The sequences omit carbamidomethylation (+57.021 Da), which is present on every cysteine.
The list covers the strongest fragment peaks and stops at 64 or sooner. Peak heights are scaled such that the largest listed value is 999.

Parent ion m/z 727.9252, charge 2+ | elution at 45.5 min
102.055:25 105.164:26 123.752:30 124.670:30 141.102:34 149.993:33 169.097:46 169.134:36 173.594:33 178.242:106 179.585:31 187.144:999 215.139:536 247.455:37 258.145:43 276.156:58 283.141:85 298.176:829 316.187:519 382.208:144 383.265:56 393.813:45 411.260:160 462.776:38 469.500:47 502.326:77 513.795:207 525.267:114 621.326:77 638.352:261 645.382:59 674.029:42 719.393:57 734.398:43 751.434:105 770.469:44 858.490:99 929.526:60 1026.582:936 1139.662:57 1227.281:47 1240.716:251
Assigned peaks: y2+ +EK 276.156 | y4+ +LI 502.326 | y5+ +E[Methyl] 645.382 | y7+ +NV 858.490 | y8+ +A 929.526 | y9+ +P 1026.582 | y9++ 513.795 | y10+ +I 1139.662 | y11+ +T 1240.716 | b2+ +TI 215.139 | b3+ +T 316.187 | y2-H2O+ 258.145 | b3-H2O+ 298.176 | b4-H2O+ 411.260 | a2+ 187.144 | internal-PA-CO 141.102 | internal-PA 169.097 | internal-PAN 283.141 | internal-PANV 382.208 | internal-PANVE[Methyl] 525.267 | internal-PANVE[Methyl]L 638.352 | imm E 102.055
Rank 1: TITIPANVE[Methyl]LIEK
Confidence: strong, 90%
Formula: C66H115N15O21
Monoisotopic mass: 1453.8392 Da
Protein match: Uncharacterized protein (CUB97_08005, A0A2D3M5J7)
Residues: 261-273
Measured neutral mass: 1453.836 Da

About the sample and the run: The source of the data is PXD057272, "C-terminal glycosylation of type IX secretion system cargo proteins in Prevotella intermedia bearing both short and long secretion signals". Organism(s): Prevotella intermedia ATCC 25611 = DSM 20706. Sample conditions: strain: ATCC 25611; medium: brain-heart infusion and tryptic soy broth with hemin, vitamin K and cysteine; time: 24 h growth. The protease here was trypsin. Which instrument? Orbitrap Fusion Lumos.